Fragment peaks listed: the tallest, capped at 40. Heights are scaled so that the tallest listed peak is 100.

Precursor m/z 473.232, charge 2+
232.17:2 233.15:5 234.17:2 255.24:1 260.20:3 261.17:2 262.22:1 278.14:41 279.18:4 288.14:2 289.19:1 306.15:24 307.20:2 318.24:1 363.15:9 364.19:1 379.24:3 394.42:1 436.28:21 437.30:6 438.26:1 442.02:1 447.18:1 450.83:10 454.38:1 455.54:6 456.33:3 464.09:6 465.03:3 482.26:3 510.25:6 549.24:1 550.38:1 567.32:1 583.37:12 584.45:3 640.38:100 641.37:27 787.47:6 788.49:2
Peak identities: 232.17 -> y2, 379.24 -> y3, 436.28 -> y4, 583.37 -> y5, 640.38 -> y6, 787.47 -> y7, 306.15 -> b2, 363.15 -> b3, 510.25 -> b4, 567.32 -> b5, 278.14 -> a2, 482.26 -> a4, 364.19 -> b3 13C, 437.30 -> y4 13C, 584.45 -> y5 13C, 641.37 -> y6 13C, 788.49 -> y7 13C
Suggested sequence: [Carbamidomethyl]-TFGFGFGR - 85%
Modified residues: carbamidomethylation on the N-terminus | Formula: C45H60N12O11 | Explained intensity: 82% | Cleavages seen: 6 of 7 | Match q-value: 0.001 | From protein: Catalase-peroxidase (katG, P9WIE5) | Residues: 180-187 | Organism: Mycobacterium tuberculosis

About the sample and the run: Sample from Mycobacterium tuberculosis variant bovis BCG. The sample: strain: BCG; material: membrane vesicles; extract: SDS-PAGE in-gel tryptic digest. Proteins were subjected to digestion with trypsin. These spectra were measured on LTQ Orbitrap Velos Pro. Fragments were measured at unit resolution, so match them within 0.5 m/z.